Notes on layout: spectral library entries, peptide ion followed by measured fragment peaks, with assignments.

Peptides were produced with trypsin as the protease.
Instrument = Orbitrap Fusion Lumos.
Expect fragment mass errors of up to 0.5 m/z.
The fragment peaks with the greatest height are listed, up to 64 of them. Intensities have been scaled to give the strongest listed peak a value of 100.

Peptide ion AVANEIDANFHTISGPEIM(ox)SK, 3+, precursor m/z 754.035
171.1; I=29 [b2]
234.2; I=11 [y2]
244.1; I=11
315.2; I=17
381.2; I=18 [y3]
383.3; I=12
468.3; I=10 [b5-NH3]
485.3; I=11 [b5]
585.4; I=11
601.4; I=14
608.6; I=12 [y11 2+]
640.3; I=10
686.3; I=13
713.4; I=18 [b7]
720.5; I=15 [y6]
736.4; I=14
742.7; I=12 [b14 2+]
745.6; I=22
765.6; I=13 [y14-H2O 2+]
774.6; I=33 [y14 2+]
777.5; I=22 [y7]
781.5; I=12
799.7; I=25
800.5; I=32
823.2; I=24
825.6; I=10
832.2; I=83 [y15 2+]
847.8; I=11
856.8; I=32
864.5; I=54 [y8]
879.7; I=17 [y16-H2O 2+]
888.7; I=81 [y16 2+]
894.7; I=25
895.6; I=11
912.6; I=22
921.3; I=21
943.8; I=12
944.6; I=15
953.3; I=45 [y17 2+]
958.6; I=11
968.7; I=12
977.7; I=41 [y9]
983.7; I=10
996.6; I=10
1001.7; I=21
1004.9; I=11
1005.7; I=27
1009.9; I=42 [y18 2+]
1013.8; I=59 [b19 2+]
1014.6; I=21
1028.6; I=12 [b10-NH3]
1036.8; I=36 [y19-H2O 2+]
1037.7; I=14
1045.7; I=100 [y19 2+]
1078.6; I=46 [y10]
1151.7; I=20
1169.6; I=10
1172.6; I=13
1215.6; I=36 [y11]
1282.6; I=11
1285.7; I=13
1362.8; I=17 [y12]
1596.9; I=10
1662.8; I=11 [y15]
Est. probability: 99%

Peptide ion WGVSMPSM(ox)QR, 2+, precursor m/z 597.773
159.2; I=14
175.1; I=7 [y1]
227.2; I=6 [b2-NH3]
244.2; I=35 [b2]
317.8; I=7 [y5 2+]
343.2; I=12 [b3]
383.3; I=5 [y6 2+]
393.5; I=6
412.3; I=9 [b4-H2O]
430.4; I=6 [b4]
444.3; I=8
462.3; I=8
468.3; I=6
485.3; I=10
496.4; I=5
504.5; I=7
515.5; I=6
522.4; I=8
529.4; I=6
533.4; I=7 [a5]
537.3; I=6 [y4]
540.6; I=6
543.3; I=8 [b5-H2O]
549.4; I=5
557.5; I=48
561.3; I=9 [b5]
565.3; I=6
567.3; I=19
570.4; I=41
575.5; I=14
576.4; I=7
579.2; I=8
580.3; I=26
588.6; I=19
589.5; I=69
593.4; I=9
614.5; I=13
617.3; I=7 [y5-NH3]
634.4; I=100 [y5]
678.5; I=7
701.5; I=10
705.4; I=6
729.4; I=6
734.7; I=6
757.4; I=9
761.5; I=8
765.4; I=30 [y6]
771.7; I=18
774.5; I=7
783.4; I=12
788.5; I=41
794.5; I=6
817.5; I=7
834.3; I=7 [y7-H2O]
839.3; I=6
852.4; I=96 [y7]
887.5; I=13
934.6; I=6
944.5; I=18
951.5; I=22 [y8]
991.6; I=8 [y9-NH3]
1008.5; I=47 [y9]
1019.5; I=8
1084.6; I=7
Est. probability: 99%

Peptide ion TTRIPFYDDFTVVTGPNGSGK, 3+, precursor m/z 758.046
231.2; I=8
288.2; I=11
348.3; I=7 [y4]
359.2; I=8 [b3 or y8 2+]
415.2; I=7
440.3; I=7 [b7 2+]
461.2; I=7
472.3; I=12 [b4]
497.6; I=7
514.5; I=7
523.2; I=9
548.1; I=7
555.5; I=14 [b9 2+]
559.3; I=28 [y6]
574.8; I=7
581.5; I=7
597.3; I=10
599.5; I=14
606.5; I=10
612.3; I=9
616.3; I=69 [y7]
623.0; I=13
626.1; I=7
628.9; I=11 [b10 2+]
630.5; I=8
638.3; I=11
647.4; I=7
656.7; I=9
665.5; I=9
670.3; I=15
671.0; I=25
672.6; I=9
679.5; I=25 [b11 2+]
682.4; I=8
693.2; I=7
699.4; I=12 [y8-H2O or b6-NH3]
705.8; I=9
713.7; I=8
717.4; I=100 [y8]
722.7; I=8
727.4; I=8
729.3; I=7
735.6; I=10
740.7; I=17
798.5; I=7 [y9-H2O]
816.5; I=71 [y9]
879.5; I=17 [b7]
889.6; I=7
896.6; I=7
915.5; I=33 [y10]
946.5; I=37
994.6; I=23 [b8]
1016.6; I=24 [y11]
1059.7; I=13
1109.6; I=62 [b9]
1116.6; I=39
1198.8; I=10
1256.6; I=20 [b10]
1286.8; I=15
1313.8; I=9
1339.8; I=49
1357.8; I=26 [b11]
1428.8; I=9
1456.8; I=21 [b12]
Est. probability: 99%

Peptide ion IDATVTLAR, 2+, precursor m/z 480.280
173.1; I=3
175.1; I=3 [y1]
183.1; I=3
187.1; I=1
201.2; I=11 [a2]
210.2; I=3
229.1; I=22 [b2]
246.2; I=2 [y2]
254.2; I=2
270.1; I=3
288.2; I=1
300.2; I=7 [b3]
330.1; I=1
343.4; I=1
355.3; I=3
356.3; I=1
357.4; I=4
359.3; I=5 [y3]
365.3; I=2
369.3; I=3
373.2; I=1
383.3; I=6 [b4-H2O]
387.1; I=2
401.3; I=3 [b4]
411.4; I=1
414.8; I=2
437.3; I=2
443.4; I=2
452.4; I=1
454.4; I=1
456.5; I=1
460.3; I=34 [y4]
462.5; I=2
468.3; I=1
470.5; I=1
471.4; I=3 [parent-H2O 2+]
472.3; I=2
492.5; I=2
502.0; I=1
541.4; I=1
559.4; I=40 [y5]
572.6; I=2
582.2; I=2
593.0; I=1
601.5; I=2
607.4; I=2
613.6; I=1
629.4; I=3
642.5; I=2
644.5; I=1
649.9; I=3
660.5; I=39 [y6]
664.0; I=2
671.5; I=1
687.5; I=2
713.5; I=5 [y7-H2O]
714.6; I=1 [y7-H2O 13C]
731.5; I=96 [y7]
802.5; I=2
805.5; I=4
820.6; I=2
828.6; I=16 [y8-H2O]
846.5; I=100 [y8]
856.4; I=1
Est. probability: 99%